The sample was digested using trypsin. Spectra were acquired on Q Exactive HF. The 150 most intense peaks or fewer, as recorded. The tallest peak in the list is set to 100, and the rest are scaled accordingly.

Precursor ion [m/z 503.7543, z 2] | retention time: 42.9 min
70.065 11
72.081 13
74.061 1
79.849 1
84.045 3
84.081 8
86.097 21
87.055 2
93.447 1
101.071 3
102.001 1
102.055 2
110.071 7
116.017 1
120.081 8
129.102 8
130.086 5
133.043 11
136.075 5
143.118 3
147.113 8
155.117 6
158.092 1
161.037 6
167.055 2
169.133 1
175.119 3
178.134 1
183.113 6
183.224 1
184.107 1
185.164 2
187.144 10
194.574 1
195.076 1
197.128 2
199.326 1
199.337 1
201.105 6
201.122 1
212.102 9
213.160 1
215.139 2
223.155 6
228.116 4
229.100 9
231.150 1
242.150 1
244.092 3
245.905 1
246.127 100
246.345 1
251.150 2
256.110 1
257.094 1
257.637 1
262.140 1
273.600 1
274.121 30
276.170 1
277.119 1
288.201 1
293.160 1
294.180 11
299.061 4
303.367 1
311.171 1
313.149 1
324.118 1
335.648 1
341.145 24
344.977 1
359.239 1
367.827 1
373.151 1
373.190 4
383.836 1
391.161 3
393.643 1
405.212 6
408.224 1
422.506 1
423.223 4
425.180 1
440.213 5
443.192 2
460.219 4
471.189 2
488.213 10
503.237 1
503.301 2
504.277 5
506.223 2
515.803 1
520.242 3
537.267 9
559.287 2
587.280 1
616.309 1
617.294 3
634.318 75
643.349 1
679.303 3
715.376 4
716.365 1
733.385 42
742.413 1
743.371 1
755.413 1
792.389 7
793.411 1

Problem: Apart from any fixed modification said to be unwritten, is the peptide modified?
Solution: Yes. To be listed: carbamidomethylation on C1.

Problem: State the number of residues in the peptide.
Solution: 8 residues long.

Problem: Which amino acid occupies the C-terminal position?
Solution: K = lysine.

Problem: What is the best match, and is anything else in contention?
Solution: C(cam)IVPNEFK
Reliability: 99%
Lower-ranked matches: none in contention

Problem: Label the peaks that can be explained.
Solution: 70.065 [imm P], 72.081 [imm V], 84.045 [imm E-H2O], 84.081 [imm K-NH3], 86.097 [imm L/I], 87.055 [imm N], 102.055 [imm E], 120.081 [imm F], 129.102 [y1-H2O], 130.086 [y1-NH3], 133.043 [a1], 147.113 [y1], 169.133 [internal VP-CO], 184.107 [internal PN-CO], 185.164 [internal IV-CO], 197.128 [internal VP], 212.102 [internal PN], 213.160 [internal IV], 244.092 [internal NE], 246.127 [a2], 256.110 [b2-H2O], 274.121 [b2], 276.170 [y2-H2O], 277.119 [internal EF], 294.180 [y2], 311.171 [internal VPN], 341.145 [internal PNE], 373.151 [internal NEF-H2O], 373.190 [b3], 391.161 [internal NEF], 405.212 [y3-H2O], 423.223 [y3], 440.213 [internal VPNE], 488.213 [internal PNEF], 520.242 [y4-NH3], 537.267 [y4], 616.309 [y5-H2O], 617.294 [y5-NH3], 634.318 [y5], 715.376 [y6-H2O], 716.365 [y6-NH3], 733.385 [y6]

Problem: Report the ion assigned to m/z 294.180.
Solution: m/z 294.180 represents y2, namely the last 2 residues (FK), charge 1+.

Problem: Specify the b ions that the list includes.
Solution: b2 and b3.

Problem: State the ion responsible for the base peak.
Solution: m/z 246.127 is due to a2, that is, the first 2 residues (CI), charge 1+, minus CO.